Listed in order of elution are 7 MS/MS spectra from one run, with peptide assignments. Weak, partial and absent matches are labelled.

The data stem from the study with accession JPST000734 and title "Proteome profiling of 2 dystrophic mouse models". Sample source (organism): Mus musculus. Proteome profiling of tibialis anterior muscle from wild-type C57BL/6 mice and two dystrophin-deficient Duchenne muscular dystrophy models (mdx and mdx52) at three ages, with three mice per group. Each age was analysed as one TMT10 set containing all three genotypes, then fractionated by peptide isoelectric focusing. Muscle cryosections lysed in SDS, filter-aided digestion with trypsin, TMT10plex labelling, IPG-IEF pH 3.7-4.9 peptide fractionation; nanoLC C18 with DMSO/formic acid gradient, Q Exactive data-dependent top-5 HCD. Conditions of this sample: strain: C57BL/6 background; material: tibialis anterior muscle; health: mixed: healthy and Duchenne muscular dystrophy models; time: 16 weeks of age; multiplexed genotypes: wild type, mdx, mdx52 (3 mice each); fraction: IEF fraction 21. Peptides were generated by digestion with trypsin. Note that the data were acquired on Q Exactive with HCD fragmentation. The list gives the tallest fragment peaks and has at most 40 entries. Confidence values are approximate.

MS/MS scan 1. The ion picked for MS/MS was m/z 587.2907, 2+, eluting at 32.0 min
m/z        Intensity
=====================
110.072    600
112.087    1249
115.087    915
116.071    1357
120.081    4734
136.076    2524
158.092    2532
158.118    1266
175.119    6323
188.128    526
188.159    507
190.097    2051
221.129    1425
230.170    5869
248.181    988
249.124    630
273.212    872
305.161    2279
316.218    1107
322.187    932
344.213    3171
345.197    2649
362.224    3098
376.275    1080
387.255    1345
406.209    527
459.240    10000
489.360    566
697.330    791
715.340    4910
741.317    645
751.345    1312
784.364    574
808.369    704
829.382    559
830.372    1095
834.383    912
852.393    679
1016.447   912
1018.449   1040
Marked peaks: 459.240 -> b2, 175.119 -> y1, 230.170 -> whole tag, 715.340 -> y5, 120.081 -> immonium F, 344.213 -> b1, 158.092 -> y1-NH3, 136.076 -> immonium Y, 305.161 -> y2-NH3, 221.129 -> int(TF-CO), 751.345 -> b4, 112.087 -> immonium R-NH3, 316.218 -> a1, 830.372 -> y6, 322.187 -> y2, 834.383 -> b5-H2O, 697.330 -> y5-H2O, 852.393 -> b5, 249.124 -> int(TF), 406.209 -> y3-NH3
Best candidate: [TMT6plex]-NN[Deamidated]EYTFR (0.90); [TMT6plex]-N[Deamidated]NEYTFR (0.05)
The doubt is over which residue is modified.
Mods: a TMT 6/10/11-plex tag on the N-terminus and deamidation on N2; Calculated mass: 1172.5665 Da; Protein: Titin (Ttn, A2ASS6); Location: 30996-31002; Order taken from the database: E3-Y4

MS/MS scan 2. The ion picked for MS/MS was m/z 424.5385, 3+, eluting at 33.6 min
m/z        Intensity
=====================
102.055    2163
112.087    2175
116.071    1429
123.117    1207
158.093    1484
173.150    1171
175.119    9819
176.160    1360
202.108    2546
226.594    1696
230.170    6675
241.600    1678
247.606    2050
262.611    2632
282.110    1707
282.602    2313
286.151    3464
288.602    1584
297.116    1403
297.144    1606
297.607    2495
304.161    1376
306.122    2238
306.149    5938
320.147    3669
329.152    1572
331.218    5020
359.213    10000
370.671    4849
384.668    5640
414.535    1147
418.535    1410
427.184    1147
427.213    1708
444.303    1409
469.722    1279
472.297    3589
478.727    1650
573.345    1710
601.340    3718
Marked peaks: 359.213 -> b1, 175.119 -> y1, 230.170 -> whole tag, 331.218 -> a1, 472.297 -> b2, 286.151 -> y2-H2O, 112.087 -> immonium R-NH3, 102.055 -> immonium E, 158.093 -> y1-NH3, 418.535 -> precursor-H2O+++, 444.303 -> a2, 304.161 -> y2
Best candidate: [TMT6plex]-ELEEISER and a calcium ion in place of two protons (+37.947 Da), position not fixed by the fragments (0.45); [TMT6plex]-ELEELSER + a calcium ion in place of two protons (+37.947 Da) (site open) (0.45)
Mass alone cannot separate the I and L versions.

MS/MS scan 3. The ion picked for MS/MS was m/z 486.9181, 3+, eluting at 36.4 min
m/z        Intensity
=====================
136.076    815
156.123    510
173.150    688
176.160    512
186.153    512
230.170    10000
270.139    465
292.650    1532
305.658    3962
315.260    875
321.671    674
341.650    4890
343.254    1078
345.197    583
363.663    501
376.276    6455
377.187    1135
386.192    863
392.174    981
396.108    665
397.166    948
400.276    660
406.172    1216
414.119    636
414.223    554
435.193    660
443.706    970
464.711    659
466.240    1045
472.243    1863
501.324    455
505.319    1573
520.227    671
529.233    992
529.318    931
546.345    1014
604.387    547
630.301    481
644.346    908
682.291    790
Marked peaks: 230.170 -> whole tag, 376.276 -> y1, 377.187 -> y4-H2O++, 343.254 -> b1, 443.706 -> y5++, 315.260 -> a1, 386.192 -> y4++, 321.671 -> y3++, 396.108 -> int(EVE[Cation:Ca]), 435.193 -> y5-NH3++
Best candidate: [TMT6plex]-LTEDEVEK[TMT6plex] with a calcium ion in place of two protons (+37.947 Da) (unlocalised) (0.90)
Protein: Myosin light chain 3 (Myl3, P09542); Location: 173-180

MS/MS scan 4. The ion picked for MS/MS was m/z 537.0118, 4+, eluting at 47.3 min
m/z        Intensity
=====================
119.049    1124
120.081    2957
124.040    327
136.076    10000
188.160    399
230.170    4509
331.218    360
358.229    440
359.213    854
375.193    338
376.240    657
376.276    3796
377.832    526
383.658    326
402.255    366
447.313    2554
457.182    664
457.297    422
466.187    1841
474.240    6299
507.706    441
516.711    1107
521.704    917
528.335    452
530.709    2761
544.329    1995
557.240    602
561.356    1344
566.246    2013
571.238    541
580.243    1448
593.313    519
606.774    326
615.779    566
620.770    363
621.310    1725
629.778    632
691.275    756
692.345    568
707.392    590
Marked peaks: 136.076 -> immonium Y, 474.240 -> b2, 230.170 -> whole tag, 376.276 -> y1, 120.081 -> immonium F, 447.313 -> y2, 544.329 -> y3-NH3, 621.310 -> b3, 561.356 -> y3, 359.213 -> b1, 707.392 -> y4-NH3, 692.345 -> b4, 593.313 -> a3, 331.218 -> a1
Best candidate: [TMT6plex]-EDFASNEVVYYNAK[TMT6plex], carrying a calcium ion in place of two protons (+37.947 Da) at an undetermined site (0.90)
Protein: Voltage-dependent calcium channel subunit alpha-2/delta-1 (Cacna2d1, O08532); Location: 115-128

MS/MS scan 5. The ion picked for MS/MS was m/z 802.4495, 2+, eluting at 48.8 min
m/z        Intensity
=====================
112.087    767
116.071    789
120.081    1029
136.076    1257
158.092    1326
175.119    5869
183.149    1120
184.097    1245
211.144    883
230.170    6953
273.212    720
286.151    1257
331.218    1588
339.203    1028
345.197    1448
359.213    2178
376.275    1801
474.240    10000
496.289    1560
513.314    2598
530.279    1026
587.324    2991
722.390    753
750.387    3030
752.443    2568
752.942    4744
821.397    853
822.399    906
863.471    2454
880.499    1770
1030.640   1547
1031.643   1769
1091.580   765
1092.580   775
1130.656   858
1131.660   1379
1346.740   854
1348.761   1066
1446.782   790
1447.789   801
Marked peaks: 474.240 -> b2, 230.170 -> whole tag, 175.119 -> y1, 750.387 -> b4, 587.324 -> b3, 513.314 -> y4, 863.471 -> b5, 359.213 -> b1, 331.218 -> a1, 496.289 -> y4-NH3, 158.092 -> y1-NH3, 136.076 -> immonium Y, 286.151 -> y2-NH3, 183.149 -> int(PI-CO), 339.203 -> int(PIQ), 211.144 -> int(PI), 1130.656 -> y8, 1092.580 -> b6 isotope, 112.087 -> immonium R-NH3, 1091.580 -> b6, 722.390 -> a4
Best candidate: [TMT6plex]-EDLYLK[Succinyl]PIQR (0.90)
Mods: a TMT 6/10/11-plex tag on the N-terminus and succinylation on K6; Calculated mass: 1602.8820 Da; Protein: Elongation factor 2 (Eef2, P58252); Location: 440-449; Order taken from the database: P7-Q9

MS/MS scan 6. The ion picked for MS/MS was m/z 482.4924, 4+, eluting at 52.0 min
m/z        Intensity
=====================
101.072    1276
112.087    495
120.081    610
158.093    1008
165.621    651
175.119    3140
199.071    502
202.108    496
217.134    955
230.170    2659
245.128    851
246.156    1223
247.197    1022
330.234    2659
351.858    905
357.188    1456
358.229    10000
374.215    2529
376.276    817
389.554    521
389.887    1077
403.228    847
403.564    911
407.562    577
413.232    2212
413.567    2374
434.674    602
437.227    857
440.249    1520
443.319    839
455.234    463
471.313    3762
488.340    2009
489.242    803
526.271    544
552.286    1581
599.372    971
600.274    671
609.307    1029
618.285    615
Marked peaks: 358.229 -> b1, 471.313 -> b2, 175.119 -> y1, 230.170 -> whole tag, 330.234 -> a1, 374.215 -> y3, 357.188 -> y3-NH3, 101.072 -> immonium Q, 246.156 -> y2, 158.093 -> y1-NH3, 599.372 -> b3, 217.134 -> int(PF-CO), 245.128 -> int(PF), 443.319 -> a2, 489.242 -> y4, 120.081 -> immonium F, 112.087 -> immonium R-NH3
Best candidate: [TMT6plex]-QLQSPFILDEDQAR plus a calcium ion in place of two protons (+37.947 Da), site not determined (0.90)
Protein: UDP-N-acetylhexosamine pyrophosphorylase-like protein 1 (Uap1l1, Q3TW96); Location: 487-500

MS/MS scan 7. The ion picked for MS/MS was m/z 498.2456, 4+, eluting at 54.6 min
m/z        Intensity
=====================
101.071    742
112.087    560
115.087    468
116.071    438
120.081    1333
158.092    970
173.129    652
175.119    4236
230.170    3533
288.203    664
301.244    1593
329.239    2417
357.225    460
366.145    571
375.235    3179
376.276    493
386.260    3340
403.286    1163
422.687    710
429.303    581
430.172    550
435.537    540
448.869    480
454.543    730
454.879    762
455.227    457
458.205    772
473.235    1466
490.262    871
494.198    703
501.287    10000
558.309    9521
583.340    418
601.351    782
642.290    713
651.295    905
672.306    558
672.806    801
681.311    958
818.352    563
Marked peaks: 501.287 -> b3, 558.309 -> b4, 175.119 -> y1, 230.170 -> whole tag, 386.260 -> b2, 375.235 -> y3, 329.239 -> b1, 301.244 -> a1, 120.081 -> immonium F, 158.092 -> y1-NH3, 681.311 -> y12++, 672.806 -> y12-H2O++ isotope, 101.071 -> immonium Q, 288.203 -> y2, 112.087 -> immonium R-NH3, 672.306 -> y12-H2O++, 357.225 -> y3-H2O
Best candidate: [TMT6plex]-VGDGAGGAFQPYLDSLR + a calcium ion in place of two protons (+37.947 Da) (site open) (0.90)
Protein: Signal recognition particle receptor subunit beta (Srprb, P47758); Location: 9-25